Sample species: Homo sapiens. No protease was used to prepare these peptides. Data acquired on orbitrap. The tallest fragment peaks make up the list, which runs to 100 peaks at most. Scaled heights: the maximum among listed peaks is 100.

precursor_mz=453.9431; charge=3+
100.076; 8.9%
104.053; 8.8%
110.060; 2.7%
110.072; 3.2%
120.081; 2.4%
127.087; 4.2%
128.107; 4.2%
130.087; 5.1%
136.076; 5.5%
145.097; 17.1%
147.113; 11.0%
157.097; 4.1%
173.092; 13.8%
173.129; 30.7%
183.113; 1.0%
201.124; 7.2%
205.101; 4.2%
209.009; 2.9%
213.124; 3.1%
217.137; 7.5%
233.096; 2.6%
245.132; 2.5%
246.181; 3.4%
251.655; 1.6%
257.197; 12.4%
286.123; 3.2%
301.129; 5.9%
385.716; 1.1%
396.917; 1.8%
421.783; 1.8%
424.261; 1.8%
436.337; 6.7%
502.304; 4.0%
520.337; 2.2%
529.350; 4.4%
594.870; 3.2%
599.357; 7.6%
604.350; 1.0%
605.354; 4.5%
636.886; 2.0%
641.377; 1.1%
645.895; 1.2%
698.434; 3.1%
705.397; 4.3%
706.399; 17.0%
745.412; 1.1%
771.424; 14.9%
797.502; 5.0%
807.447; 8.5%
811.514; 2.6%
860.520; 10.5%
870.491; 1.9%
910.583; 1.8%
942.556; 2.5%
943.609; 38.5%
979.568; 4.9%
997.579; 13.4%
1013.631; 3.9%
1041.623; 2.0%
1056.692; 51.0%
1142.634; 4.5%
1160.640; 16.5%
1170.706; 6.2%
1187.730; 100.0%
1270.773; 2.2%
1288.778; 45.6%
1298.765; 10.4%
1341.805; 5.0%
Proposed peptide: ATMITKRLAQVK
Conf.: 0.99
Alternatives: none close
Mass error: +0.5 ppm
Intensity explained: 54%
Backbone bonds with an ion: 7 of 11
Protein match: ER membrane protein complex subunit 1 (EMC1, Q8N766)
Precursor neutral mass: 1358.807 Da
Stretches of unproven order: K6-Q10
Fragment matches: [(104.053, "immonium M"), (130.087, "y1-17"), (145.097, "a2"), (147.113, "y1"), (173.092, "b2"), (205.101, "int TM-28"), (217.137, "int MI-28"), (233.096, "int TM"), (245.132, "int MI"), (246.181, "y2"), (286.123, "b3-18"), (421.783, "y7(2+)"), (520.337, "y9-17(2+)"), (943.609, "y8"), (1056.692, "y9"), (1170.706, "y10-17"), (1187.730, "y10"), (1270.773, "y11-18"), (1288.778, "y11")]